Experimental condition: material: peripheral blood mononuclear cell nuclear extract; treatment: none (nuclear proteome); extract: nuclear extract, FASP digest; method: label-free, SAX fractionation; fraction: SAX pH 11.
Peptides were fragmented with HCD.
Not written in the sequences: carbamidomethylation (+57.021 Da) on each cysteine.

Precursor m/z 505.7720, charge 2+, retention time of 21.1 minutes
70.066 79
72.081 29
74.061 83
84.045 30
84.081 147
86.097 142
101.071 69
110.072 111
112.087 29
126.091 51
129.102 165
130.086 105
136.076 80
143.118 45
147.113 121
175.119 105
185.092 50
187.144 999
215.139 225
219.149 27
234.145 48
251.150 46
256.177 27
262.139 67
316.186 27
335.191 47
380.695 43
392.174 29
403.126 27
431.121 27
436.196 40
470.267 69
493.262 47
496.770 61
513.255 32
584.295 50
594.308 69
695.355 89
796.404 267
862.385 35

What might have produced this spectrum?
TLTTTSATSK
Certainty: 0.99
Other possibilities: none close

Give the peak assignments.
74.061 a1, 84.081 imm. K-NH3, 86.097 imm. L/I, 129.102 y1-H2O, 130.086 y1-NH3, 147.113 y1, 187.144 a2, 215.139 b2, 234.145 y2, 316.186 b3, 335.191 y3, 493.262 y5, 496.770 precursor-H2O++, 594.308 y6, 695.355 y7, 796.404 y8

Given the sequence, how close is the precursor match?
Calculated m/z: 505.7719; error: +0.3 ppm.